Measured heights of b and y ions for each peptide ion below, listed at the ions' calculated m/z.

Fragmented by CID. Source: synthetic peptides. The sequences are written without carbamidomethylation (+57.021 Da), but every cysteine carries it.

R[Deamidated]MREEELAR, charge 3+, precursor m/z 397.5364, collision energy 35
175.119 13 y1
180.124 12 y3++
244.645 14 y4++
246.156 69 y2
287.642 2 b4++
309.166 2 y5++
352.163 9 b5++
359.240 100 y3
373.688 3 y6++
416.685 8 b6++
451.738 53 y7++
473.227 6 b7++
488.283 53 y4
508.745 7 b8++
517.258 25 y8++
617.325 5 y5

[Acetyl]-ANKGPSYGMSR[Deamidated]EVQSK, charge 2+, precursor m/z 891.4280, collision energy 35
356.193 11 b3
362.203 14 y3
413.214 17 b4
461.272 31 y4
483.240 2 y8++
510.267 2 b5
590.314 69 y5
597.299 4 b6
661.296 2 b12++
685.324 4 y12++
710.830 2 b13++
713.835 12 y13++
747.400 7 y6
760.362 9 b7
774.859 2 b14++
777.883 35 y14++
817.384 12 b8
818.375 9 b15++
834.432 50 y7
948.424 11 b9
965.472 11 y8
1022.494 52 y9
1035.456 2 b10
1185.557 17 y10
1192.542 4 b11
1272.589 6 y11
1321.584 13 b12
1369.642 49 y12
1420.653 9 b13
1426.663 100 y13
1548.711 9 b14
1635.743 3 b15

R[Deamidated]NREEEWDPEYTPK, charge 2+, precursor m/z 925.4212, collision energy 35
345.213 3 y3
508.277 6 y4
686.322 2 b5
734.372 100 y6
789.857 4 y12++
803.842 2 b12++
815.364 5 b6
846.879 37 y13++
849.399 3 y7
852.368 1 b13++
1001.444 4 b7
1035.478 8 y8
1116.470 81 b8
1164.521 3 y9
1342.566 5 b10
1505.629 4 b11
1578.707 1 y12
1606.677 7 b12

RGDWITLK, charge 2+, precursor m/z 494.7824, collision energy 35
147.113 14 y1
214.130 2 b2
260.197 23 y2
329.157 55 b3
361.245 28 y3
365.188 18 b6++
388.221 1 y6++
416.732 2 y7++
421.730 2 b7++
474.329 16 y4
515.236 22 b4
628.320 52 b5
660.408 47 y5
729.368 79 b6
832.456 6 y7
842.452 100 b7

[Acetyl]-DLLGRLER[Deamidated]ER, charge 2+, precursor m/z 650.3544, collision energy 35
271.129 4 b2
304.162 2 y2
352.190 1 y5++
384.213 4 b3
441.234 2 b4
458.752 1 y7++
461.247 2 y3
498.777 1 b8++
515.294 3 y8++
563.299 29 b9++
571.836 100 y9++
590.289 2 y4
597.336 3 b5
703.373 2 y5
839.462 1 b7
996.547 1 b8
1125.590 10 b9

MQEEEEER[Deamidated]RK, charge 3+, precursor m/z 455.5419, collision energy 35
147.113 10 y1
260.106 22 b2
295.174 7 y4++
359.696 5 y5++
389.149 4 b3
424.217 7 y6++
488.738 10 y7++
518.192 2 b4
531.706 11 b8++
553.260 100 y8++
589.342 15 y4
609.756 26 b9++
617.289 87 y9++
647.234 2 b5
776.277 1 b6